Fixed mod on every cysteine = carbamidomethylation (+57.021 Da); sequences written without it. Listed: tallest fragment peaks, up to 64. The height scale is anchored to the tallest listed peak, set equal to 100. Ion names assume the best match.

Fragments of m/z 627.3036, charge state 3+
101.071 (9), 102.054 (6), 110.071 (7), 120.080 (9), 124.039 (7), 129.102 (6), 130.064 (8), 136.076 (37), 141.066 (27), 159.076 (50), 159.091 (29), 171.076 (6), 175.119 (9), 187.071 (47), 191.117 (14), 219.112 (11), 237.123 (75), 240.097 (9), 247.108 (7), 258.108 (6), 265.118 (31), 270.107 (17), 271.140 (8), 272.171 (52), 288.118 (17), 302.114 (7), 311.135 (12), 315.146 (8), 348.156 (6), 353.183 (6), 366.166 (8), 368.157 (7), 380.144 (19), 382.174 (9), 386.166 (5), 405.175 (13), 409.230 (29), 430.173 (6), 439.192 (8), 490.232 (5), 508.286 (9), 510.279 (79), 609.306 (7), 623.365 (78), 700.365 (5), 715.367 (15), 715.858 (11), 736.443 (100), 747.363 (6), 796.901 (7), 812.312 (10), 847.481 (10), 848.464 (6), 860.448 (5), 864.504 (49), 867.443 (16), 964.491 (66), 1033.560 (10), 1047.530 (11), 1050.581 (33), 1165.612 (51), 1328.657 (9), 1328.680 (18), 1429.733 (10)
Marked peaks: y1 = 175.119, y2 = 272.171, y3 = 409.230, y4 = 510.279, y5 = 623.365, y6 = 736.443, y7 = 864.504, y8 = 1050.581, y9 = 1165.612, y10 = 1328.680, y11 = 1429.733, y11^2 = 715.367, y12^2 = 796.901, b2 = 187.071, b3 = 288.118, y7-NH3 = 847.481, y8-NH3 = 1033.560, b3-H2O = 270.107, b7-H2O = 812.312, a2 = 159.076, TY-CO internal = 237.123, TY-H2O internal = 247.108, TY internal = 265.118, DW internal = 302.114, WQ internal = 315.146, TYT-H2O internal = 348.156, TYT internal = 366.166, TYD internal = 380.144, DWQ internal = 430.173, Imm-Q = 101.071, Imm-E = 102.054, Imm-H = 110.071, Imm-Y = 136.076, Imm-W = 159.091
First choice: GETYTYDWQLITHPR (very strong)
Modified residues: none
Chemical formula: C86H122N22O26
Explained intensity: 74%
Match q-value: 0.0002
Order taken from the database: G1-E2

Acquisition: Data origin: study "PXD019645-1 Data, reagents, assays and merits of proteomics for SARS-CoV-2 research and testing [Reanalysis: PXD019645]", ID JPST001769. The peptides result from digestion with trypsin. Which instrument? Orbitrap Fusion Lumos.